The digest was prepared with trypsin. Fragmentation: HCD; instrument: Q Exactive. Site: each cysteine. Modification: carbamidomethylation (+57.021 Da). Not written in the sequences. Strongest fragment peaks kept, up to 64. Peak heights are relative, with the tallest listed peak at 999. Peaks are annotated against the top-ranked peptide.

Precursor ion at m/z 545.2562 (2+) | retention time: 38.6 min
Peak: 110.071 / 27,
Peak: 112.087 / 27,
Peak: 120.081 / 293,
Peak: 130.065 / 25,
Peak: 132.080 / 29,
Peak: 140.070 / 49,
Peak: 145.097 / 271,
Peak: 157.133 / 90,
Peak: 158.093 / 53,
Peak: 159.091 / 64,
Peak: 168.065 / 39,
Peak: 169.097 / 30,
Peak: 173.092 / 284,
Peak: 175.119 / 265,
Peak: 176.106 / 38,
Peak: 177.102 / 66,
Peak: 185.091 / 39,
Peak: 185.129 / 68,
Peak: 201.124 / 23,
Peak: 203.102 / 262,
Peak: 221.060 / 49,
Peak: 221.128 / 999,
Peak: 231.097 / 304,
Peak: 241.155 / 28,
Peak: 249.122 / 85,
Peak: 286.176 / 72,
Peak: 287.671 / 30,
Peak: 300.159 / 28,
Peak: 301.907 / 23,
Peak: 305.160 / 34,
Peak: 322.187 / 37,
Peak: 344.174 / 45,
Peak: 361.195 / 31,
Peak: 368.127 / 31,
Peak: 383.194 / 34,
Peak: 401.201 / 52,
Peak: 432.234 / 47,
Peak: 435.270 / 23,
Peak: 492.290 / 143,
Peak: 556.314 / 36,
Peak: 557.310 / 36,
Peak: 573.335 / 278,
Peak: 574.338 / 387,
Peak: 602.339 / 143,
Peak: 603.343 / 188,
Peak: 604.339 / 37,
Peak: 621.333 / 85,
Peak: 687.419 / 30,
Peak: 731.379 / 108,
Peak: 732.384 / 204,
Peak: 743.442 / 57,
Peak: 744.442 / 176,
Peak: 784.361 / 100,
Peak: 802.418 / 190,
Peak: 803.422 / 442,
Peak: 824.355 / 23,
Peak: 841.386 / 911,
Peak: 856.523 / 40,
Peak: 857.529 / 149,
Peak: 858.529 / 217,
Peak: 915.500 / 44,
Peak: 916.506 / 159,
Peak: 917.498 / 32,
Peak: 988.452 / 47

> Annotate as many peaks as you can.
175.12 = y1 | 322.19 = y2 | 435.27 = y3 | 492.29 = y4 | 621.33 = y5 | 784.36 = y6 | 841.39 = y7 | 988.45 = y8 | 249.12 = b2 | 158.09 = y1-NH3 | 305.16 = y2-NH3 | 824.36 = y7-NH3 | 221.13 = a2 | 368.13 = int FGM(+31.99) | 112.09 = immonium R-NH3 | 120.08 = immonium F

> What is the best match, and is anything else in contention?
TFGM(+31.99)EGLFR
Assignment confidence: strong, 90%

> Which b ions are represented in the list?
b2.

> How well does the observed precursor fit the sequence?
Error +1.6 ppm vs. calculated m/z 545.2553.

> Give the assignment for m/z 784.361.
m/z 784.361 represents y6, namely the last 6 residues (MEGLFR), charge 1+.